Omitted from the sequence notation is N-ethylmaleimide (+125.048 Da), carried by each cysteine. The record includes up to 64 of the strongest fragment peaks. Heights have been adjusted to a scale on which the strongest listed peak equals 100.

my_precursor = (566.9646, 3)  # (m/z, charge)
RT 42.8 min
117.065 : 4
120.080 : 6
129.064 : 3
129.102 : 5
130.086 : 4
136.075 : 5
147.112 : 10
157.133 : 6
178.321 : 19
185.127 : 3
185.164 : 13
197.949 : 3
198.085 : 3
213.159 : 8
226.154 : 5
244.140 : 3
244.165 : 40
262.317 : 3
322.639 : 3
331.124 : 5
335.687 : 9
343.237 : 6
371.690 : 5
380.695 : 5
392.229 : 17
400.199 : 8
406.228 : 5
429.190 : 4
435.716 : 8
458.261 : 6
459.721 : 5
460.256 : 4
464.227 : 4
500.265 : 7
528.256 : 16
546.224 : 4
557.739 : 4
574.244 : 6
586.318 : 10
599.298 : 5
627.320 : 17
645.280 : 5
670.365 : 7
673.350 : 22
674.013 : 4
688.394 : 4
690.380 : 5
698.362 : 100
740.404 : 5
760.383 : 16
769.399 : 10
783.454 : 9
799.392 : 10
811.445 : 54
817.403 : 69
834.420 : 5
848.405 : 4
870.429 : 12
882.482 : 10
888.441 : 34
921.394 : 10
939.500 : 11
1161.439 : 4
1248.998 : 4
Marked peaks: y(1) (147.112); y(2) (244.165); y(3) (343.237); y(4) (458.261); y(5) (586.318); y(6) (673.350); y(7) (760.383); y(7)(2+) (380.695); y(8) (817.403); y(9) (888.441); b(2) (129.064); b(4) (429.190); b(5) (528.256); b(6) (627.320); b(7) (698.362); b(8) (811.445); b(8)(2+) (406.228); b(9) (882.482); b(10) (939.500); y(1)-18 (129.102); y(1)-17 (130.086); y(2)-18 (226.154); y(7)-18(2+) (371.690); y(8)-18 (799.392); y(8)-18(2+) (400.199); y(9)-18 (870.429); y(9)-18(2+) (435.716); a(7) (670.365); a(8) (783.454); int AI-28 (157.133); int AI (185.127); int SQD (331.124); imm Y (136.075)
Proposed sequence: AGYHVVAIAGSSQDVPK - 99%
Formula: C75H119N21O24 | Calculated mass: 1697.8737 Da | Matched intensity: 73% | Backbone bonds with an ion: 14 of 16 | Source protein: BY PROTMAP: gi|472582556|gb|EMS20234.1| zinc-binding oxidoreductase [Rhodosporidium toruloides NP11] gi|647399124|emb|CDR43607.1| RHTO0S08e03422g1_1 [Rhodosporidium toruloides] (FGENESH: predicted gene_5.398, A0A0K3CEK0) | Neutral mass: 1697.872 Da

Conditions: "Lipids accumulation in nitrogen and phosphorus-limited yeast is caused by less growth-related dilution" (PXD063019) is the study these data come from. Organisms in this study: Yarrowia lipolytica and Rhodotorula toruloides. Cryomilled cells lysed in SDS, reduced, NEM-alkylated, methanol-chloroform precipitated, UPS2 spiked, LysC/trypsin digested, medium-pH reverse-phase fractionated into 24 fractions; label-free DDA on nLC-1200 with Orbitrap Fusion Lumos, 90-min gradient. Recorded for this sample: strain: IFO0880; material: cells; method: label-free data-dependent acquisition, Orbitrap Fusion Lumos. Proteolysis was carried out with trypsin. The fragmentation method was HCD.